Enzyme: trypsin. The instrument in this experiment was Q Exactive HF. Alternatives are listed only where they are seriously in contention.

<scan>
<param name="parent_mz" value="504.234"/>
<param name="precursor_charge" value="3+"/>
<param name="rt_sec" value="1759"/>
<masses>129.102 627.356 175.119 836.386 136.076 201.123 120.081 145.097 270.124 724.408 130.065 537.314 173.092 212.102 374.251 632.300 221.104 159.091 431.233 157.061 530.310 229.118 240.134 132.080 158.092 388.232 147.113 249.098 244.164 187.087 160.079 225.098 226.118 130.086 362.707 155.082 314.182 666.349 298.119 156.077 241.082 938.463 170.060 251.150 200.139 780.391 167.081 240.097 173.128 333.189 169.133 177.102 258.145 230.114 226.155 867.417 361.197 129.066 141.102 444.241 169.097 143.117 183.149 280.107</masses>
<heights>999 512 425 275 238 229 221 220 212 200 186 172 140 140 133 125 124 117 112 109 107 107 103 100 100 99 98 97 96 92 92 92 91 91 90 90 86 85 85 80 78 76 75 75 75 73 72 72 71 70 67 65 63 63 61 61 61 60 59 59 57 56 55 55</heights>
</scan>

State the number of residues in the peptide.
12 residues long.

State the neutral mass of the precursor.
By the relation M = (m/z − 1.00728) × 3, M is 1509.680 Da.

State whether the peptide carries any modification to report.
No modification to report.

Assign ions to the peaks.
{"immonium Y": 136.076, "y(1)-NH3+": 158.092, "immonium W": 159.091, "y(1)+": 175.119, "b(2)-H2O+": 298.119, "y(3)+": 374.251, "y(4)+": 537.314, "y(5)+": 666.349, "y(6)+": 780.391, "y(7)+": 867.417, "y(8)+": 938.463}

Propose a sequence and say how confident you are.
EWQEASNEYAKR
Reliability: very strong, 99%